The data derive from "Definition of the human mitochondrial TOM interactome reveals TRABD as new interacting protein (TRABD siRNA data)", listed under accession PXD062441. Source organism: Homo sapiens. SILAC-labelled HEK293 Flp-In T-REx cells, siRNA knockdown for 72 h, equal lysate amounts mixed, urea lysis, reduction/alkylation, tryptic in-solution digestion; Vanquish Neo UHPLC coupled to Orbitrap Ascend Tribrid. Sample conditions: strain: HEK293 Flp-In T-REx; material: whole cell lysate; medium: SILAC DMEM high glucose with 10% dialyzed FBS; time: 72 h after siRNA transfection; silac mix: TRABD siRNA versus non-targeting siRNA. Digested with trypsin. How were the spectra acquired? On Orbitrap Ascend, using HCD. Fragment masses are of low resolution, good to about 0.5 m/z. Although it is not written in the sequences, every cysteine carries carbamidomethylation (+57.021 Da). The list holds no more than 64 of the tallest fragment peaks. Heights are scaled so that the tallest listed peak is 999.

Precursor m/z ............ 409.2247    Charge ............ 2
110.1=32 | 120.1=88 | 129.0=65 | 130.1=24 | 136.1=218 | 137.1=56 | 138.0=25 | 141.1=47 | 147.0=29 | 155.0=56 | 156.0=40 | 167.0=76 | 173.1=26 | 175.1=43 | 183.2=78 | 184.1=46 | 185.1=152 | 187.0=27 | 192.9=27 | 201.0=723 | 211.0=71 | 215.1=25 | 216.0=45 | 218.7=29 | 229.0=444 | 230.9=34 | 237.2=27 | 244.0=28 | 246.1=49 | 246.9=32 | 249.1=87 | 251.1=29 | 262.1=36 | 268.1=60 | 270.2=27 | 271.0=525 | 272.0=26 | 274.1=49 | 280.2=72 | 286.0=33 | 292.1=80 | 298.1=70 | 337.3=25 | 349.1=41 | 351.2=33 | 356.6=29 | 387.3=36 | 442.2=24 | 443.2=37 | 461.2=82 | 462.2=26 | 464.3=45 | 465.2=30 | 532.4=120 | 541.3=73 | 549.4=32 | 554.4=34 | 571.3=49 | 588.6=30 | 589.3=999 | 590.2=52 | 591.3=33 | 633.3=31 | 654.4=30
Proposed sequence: DLGAYLR[+10.0083] (confidence 0.99)
Mods: a heavy SILAC label on R7 | Chemical formula: C30[13C]6H58N6[15N]4O11 | Theoretical neutral mass: 816.4369 Da | Precursor error: -2.5 ppm | Share of listed intensity explained: 55% | Backbone bonds with an ion: 5 of 6 | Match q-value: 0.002 | Taxon: Homo sapiens | Measured neutral mass: 816.435 Da | Residues whose order the peaks leave open: D1-L2
Marked peaks: 136.1 immonium Y, 185.1 y1, 201.0 a2, 211.0 b2-H2O, 229.0 b2, 268.1 b3-H2O, 286.0 b3, 298.1 y2, 443.2 y3-H2O, 461.2 y3, 462.2 y3 isotope, 532.4 y4, 589.3 y5, 590.2 y5 isotope, 633.3 b6